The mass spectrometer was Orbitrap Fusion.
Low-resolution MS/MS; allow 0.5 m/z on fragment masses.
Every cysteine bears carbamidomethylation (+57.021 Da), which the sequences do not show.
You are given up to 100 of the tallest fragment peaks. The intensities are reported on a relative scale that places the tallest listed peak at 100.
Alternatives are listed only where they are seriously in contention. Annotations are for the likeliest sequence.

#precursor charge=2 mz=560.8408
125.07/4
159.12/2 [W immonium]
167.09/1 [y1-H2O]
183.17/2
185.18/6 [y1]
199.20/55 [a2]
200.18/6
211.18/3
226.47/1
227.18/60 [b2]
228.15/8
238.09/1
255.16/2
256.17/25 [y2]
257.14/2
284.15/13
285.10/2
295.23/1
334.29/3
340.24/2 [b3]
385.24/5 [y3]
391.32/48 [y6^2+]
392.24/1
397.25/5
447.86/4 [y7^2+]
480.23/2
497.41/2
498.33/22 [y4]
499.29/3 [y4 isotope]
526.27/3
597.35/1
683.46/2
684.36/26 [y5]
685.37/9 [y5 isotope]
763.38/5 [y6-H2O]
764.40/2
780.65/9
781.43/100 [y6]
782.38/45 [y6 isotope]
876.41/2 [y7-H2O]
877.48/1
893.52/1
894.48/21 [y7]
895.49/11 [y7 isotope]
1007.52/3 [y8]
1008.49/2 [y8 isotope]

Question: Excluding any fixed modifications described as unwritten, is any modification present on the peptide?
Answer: Yes, record a heavy SILAC label on R9.

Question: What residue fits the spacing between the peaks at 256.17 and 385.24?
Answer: Observed difference: 129.07. Matching residue: glutamate (E). Residue mass: 129.04.

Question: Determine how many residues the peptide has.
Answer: A total of 9 residues.

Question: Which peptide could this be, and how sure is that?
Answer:
* LLLPWLEAR[+10.0083], 0.99

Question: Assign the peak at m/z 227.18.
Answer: Peak at m/z 227.18, assigned b2: the first 2 residues (LL), charge 1+.

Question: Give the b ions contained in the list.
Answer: b2 and b3.